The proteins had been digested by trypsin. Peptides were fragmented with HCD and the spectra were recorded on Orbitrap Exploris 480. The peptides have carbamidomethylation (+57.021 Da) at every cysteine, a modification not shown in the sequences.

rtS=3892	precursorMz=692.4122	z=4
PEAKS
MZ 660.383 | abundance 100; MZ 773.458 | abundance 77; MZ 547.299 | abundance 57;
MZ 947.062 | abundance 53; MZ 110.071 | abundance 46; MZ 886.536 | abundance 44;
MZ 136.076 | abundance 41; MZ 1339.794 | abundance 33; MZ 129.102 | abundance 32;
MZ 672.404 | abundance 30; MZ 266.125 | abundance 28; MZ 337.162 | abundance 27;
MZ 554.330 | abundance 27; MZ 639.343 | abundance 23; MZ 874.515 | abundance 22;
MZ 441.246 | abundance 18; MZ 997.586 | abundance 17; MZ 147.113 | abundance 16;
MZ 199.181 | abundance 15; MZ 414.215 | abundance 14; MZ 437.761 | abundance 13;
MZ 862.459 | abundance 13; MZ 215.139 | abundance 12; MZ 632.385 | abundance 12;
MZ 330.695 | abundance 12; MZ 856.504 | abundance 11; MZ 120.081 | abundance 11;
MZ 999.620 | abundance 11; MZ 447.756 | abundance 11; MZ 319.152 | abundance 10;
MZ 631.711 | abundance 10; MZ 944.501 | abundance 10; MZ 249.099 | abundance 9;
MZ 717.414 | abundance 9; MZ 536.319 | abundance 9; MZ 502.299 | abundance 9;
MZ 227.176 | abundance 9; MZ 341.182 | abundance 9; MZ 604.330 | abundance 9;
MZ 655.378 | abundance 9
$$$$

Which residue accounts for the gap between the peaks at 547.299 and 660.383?
Between the peaks lies a gap of 113.084, matching leucine or isoleucine (L/I), for which the residue mass is 113.084.

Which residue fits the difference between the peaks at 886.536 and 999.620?
The spacing comes out at 113.084. That corresponds to leucine or isoleucine (L/I), residue mass 113.084.

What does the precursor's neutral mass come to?
Neutral mass: 2765.620 Da; formula: (m/z − 1.00728) × 4.

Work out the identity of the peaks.
y1 +K: 147.11
y4 +QNL: 502.30
y6 +GI: 672.40
y8 +LT: 886.54
y9 +I: 999.62
y12 +PDK: 1339.79
y17^2: 947.06
y17^3: 631.71
b2 +HQ: 266.13
b3 +A: 337.16
b5 +PI: 547.30
b6 +L: 660.38
b6^2: 330.70
b8 +LT: 874.52
b8^2: 437.76
b18^2: 997.59
y1-H2O: 129.10
y6-NH3: 655.38
b2-NH3: 249.10
b3-H2O: 319.15
b8-H2O: 856.50
a6: 632.39
internal IL-CO: 199.18
internal LT: 215.14
internal IL: 227.18
internal PDK: 341.18
internal PSQK: 441.25
internal PSQKL: 554.33
imm H: 110.07

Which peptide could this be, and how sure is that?
HQAPILLTPSQKLPDKILTGIQNLK
Reliability: very high, 99%

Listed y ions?
y1, y4, y6, y8, y9, y12 and y17.